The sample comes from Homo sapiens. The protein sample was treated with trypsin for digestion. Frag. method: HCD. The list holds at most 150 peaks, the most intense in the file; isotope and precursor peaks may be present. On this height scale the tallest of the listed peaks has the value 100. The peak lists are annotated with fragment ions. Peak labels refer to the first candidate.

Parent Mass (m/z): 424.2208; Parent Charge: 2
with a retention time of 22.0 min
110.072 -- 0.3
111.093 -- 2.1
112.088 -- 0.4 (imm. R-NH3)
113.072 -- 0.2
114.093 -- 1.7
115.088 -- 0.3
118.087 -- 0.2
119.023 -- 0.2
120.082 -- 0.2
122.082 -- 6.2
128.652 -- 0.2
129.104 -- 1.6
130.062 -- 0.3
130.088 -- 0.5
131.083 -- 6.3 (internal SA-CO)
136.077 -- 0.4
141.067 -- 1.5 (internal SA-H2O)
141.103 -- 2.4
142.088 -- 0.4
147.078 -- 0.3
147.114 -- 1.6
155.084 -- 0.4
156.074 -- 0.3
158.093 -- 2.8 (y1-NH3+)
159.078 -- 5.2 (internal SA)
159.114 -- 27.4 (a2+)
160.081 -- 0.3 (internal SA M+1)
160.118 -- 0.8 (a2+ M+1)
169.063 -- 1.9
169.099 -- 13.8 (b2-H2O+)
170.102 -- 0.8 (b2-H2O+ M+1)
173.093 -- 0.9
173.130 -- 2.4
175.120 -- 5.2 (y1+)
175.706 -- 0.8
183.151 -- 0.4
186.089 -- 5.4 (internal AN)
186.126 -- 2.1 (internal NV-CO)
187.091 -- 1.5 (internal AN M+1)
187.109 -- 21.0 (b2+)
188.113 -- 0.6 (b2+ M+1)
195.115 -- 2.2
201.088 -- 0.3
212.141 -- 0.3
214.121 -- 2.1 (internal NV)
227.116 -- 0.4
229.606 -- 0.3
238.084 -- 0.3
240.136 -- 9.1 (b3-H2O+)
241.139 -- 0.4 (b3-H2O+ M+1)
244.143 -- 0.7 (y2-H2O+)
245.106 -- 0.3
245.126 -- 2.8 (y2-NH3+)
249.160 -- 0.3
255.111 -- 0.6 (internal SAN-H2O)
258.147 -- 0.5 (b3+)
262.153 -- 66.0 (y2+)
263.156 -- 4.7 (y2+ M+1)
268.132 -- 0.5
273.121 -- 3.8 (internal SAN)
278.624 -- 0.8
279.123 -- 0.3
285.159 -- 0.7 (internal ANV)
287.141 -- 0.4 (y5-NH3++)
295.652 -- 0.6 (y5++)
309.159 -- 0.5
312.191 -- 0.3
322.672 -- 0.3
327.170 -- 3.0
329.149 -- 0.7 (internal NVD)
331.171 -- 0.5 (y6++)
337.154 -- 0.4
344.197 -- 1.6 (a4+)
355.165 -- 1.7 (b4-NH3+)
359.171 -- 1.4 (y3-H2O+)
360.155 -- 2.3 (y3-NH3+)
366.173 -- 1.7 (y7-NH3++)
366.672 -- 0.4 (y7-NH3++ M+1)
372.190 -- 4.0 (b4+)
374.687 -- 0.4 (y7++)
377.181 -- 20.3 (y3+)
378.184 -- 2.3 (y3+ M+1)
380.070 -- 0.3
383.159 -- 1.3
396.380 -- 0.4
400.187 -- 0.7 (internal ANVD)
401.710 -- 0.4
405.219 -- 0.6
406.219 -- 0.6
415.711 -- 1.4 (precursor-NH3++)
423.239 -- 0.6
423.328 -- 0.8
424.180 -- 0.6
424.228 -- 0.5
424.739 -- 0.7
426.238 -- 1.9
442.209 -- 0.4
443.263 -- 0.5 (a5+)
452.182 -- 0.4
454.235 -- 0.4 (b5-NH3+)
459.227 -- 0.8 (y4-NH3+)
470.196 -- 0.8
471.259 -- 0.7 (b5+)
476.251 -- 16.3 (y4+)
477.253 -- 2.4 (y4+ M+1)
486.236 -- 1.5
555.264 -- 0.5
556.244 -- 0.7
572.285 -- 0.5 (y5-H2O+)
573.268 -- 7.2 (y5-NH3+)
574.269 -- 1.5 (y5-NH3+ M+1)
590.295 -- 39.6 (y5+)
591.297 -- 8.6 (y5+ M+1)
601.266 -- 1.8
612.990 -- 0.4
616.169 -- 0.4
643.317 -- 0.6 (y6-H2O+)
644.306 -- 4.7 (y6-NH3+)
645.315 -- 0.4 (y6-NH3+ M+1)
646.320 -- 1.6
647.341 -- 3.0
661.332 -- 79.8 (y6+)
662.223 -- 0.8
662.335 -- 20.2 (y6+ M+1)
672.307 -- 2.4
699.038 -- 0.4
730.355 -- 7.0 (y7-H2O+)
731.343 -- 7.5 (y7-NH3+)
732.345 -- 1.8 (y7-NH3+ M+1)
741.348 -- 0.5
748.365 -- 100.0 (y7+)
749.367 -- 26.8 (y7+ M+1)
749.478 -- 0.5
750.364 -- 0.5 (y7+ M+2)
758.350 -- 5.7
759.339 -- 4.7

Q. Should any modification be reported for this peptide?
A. The answer is no.

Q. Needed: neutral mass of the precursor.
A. M = (m/z − 1.00728) × 2 = 846.427 Da.

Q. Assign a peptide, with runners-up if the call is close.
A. {"VSANVDSR": "confident, 99%"}

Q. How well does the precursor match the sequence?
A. Expected m/z 424.2170; deviation +8.8 ppm.

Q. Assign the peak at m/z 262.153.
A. The peak at m/z 262.153 is assigned to y2+, which represents the last 2 residues (SR), charge 1+.

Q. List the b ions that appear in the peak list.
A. b2, b3, b4 and b5.

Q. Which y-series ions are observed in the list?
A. y1, y2, y3, y4, y5, y6 and y7.